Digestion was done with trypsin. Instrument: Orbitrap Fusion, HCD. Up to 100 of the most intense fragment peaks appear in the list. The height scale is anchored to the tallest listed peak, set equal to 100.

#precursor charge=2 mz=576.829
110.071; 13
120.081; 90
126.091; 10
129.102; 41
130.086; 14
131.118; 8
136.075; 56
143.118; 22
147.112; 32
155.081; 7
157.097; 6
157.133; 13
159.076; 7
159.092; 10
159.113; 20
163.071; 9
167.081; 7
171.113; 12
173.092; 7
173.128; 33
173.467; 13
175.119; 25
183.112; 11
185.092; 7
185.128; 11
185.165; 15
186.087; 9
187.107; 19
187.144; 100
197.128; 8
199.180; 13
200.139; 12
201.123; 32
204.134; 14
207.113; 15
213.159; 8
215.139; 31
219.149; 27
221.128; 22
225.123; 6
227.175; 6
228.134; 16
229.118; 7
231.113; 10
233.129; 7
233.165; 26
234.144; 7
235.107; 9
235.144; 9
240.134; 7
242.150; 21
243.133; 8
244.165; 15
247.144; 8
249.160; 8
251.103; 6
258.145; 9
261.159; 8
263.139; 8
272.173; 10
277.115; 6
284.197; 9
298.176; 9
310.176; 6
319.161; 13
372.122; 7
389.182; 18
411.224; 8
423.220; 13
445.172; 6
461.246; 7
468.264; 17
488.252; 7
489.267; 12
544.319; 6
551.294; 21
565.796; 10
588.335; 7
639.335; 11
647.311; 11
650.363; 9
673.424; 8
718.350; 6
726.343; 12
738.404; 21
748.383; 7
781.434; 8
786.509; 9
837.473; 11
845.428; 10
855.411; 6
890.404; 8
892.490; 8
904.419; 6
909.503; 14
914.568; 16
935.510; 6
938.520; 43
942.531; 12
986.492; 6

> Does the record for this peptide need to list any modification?
No, none.

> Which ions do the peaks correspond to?
- y1-H2O, 129.102
- y1-NH3, 130.086
- imm(Y), 136.075
- y1, 147.112
- a2, 187.144
- b2-H2O, 197.128
- b2, 215.139
- b3-H2O, 298.176
- y2, 310.176
- y3, 411.224
- y8-NH3^2, 461.246
- y5, 639.335
- y6, 738.404
- y7, 837.473
- y8, 938.520

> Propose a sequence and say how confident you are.
* TITVVIDTYK - almost certain

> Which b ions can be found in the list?
b2.